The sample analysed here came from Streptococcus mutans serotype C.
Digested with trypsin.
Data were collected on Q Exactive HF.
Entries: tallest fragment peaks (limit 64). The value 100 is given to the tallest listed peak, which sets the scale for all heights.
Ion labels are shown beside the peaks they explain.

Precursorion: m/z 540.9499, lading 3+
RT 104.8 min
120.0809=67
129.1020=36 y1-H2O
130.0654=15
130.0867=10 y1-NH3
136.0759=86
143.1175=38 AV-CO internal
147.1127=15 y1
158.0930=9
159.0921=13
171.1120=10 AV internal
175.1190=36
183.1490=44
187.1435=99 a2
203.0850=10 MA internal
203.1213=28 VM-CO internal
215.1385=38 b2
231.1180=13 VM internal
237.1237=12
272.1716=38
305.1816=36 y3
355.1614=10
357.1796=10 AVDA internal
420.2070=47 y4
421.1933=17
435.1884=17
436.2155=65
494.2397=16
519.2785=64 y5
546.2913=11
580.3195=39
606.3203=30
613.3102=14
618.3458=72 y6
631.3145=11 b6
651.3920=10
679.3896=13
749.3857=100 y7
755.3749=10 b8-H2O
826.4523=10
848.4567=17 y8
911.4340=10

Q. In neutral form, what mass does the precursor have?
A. 1619.828 Da, which is the difference m/z − 1.00728 multiplied by 3.

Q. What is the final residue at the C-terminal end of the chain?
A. It is lysine (K).

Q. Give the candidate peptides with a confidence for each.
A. TLMAVDAAVMVVDSAK
Assignment confidence: confident, 99%

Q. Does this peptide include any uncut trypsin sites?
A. Zero missed sites.

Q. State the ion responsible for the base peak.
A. That's y7 at m/z 749.3857, in other words the last 7 residues (MVVDSAK), charge 1+.

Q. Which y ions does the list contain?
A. y1, y3, y4, y5, y6, y7 and y8.